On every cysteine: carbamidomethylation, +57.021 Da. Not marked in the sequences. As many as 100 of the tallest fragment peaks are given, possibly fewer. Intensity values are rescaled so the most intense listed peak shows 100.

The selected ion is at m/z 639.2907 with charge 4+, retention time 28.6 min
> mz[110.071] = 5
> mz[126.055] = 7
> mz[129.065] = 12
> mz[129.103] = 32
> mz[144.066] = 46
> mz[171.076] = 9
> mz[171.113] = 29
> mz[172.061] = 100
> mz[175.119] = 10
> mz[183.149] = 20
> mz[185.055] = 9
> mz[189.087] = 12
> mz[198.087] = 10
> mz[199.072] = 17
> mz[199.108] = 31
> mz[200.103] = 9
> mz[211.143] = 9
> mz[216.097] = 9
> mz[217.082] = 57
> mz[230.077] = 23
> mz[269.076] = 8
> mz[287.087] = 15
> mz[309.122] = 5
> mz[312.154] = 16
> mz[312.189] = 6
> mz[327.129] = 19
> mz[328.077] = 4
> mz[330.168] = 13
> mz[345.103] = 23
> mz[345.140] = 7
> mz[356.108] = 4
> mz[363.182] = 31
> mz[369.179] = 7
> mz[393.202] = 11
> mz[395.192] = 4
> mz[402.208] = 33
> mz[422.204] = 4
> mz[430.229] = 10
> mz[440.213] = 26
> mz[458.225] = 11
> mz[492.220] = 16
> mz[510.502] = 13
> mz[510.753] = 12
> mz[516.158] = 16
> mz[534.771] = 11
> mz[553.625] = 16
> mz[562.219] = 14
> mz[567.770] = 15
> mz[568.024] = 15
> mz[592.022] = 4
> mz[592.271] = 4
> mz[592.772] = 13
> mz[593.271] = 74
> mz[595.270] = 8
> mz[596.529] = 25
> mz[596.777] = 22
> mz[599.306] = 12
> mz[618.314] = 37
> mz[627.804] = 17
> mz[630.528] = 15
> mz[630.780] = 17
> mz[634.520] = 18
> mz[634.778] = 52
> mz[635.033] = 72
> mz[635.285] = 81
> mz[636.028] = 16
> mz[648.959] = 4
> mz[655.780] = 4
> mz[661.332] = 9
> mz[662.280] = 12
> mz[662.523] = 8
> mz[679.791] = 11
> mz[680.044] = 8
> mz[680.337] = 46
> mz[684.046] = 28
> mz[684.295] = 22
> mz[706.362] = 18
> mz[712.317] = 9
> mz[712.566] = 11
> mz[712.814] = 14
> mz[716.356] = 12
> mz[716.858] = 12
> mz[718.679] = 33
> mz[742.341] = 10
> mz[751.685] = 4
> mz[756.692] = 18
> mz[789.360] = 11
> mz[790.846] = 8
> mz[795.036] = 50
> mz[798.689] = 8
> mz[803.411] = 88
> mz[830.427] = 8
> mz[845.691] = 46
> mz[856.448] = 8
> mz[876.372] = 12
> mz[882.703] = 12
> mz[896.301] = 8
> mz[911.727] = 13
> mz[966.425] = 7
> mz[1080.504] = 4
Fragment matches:
mz,ion
172.061,b1
803.411,y7
635.285,prec-NH3⁴⁺ M+1
593.271,y5
635.033,prec-NH3⁴⁺
795.036,y22³⁺
680.337,y19³⁺
144.066,a1
618.314,y17³⁺
402.208,y7²⁺
718.679,y20³⁺
363.182,y3
596.529,y22⁴⁺
345.103,int(DND)
230.077,int(DN)
596.777,y22⁴⁺ M+1
183.149,int(PL-CO)
756.692,y21³⁺
706.362,y6
492.220,y4
553.625,y15³⁺
516.158,b4
568.024,y21⁴⁺ M+1
287.087,b2
567.770,y21⁴⁺
562.219,b10²⁺
876.372,b16²⁺
716.858,y13²⁺ M+1
716.356,y13²⁺
599.306,y16³⁺
393.202,y7-H2O²⁺
198.087,int(QS-H2O)
175.119,y1
211.143,int(PL)
216.097,int(QS)
661.332,y18³⁺
896.301,b8
269.076,b2-H2O
110.071,H immonium
Peptide call: (ac)-EDNDGEGHARPQSGMKPLTEGMR, probability 99%
Modifications: acetylation on the N-terminus
Elemental formula: C102H164N34O39S2
Monoisotopic mass: 2553.1336 Da
Cleavages seen: 15 of 22
Protein's organism: Homo sapiens
Precursor neutral mass: 2553.134 Da
Order taken from the database: A9-R10, P11-K16, G21-M22

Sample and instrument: Organism of origin: Homo sapiens. The proteins underwent trypsin digestion. Fragmentation | HCD.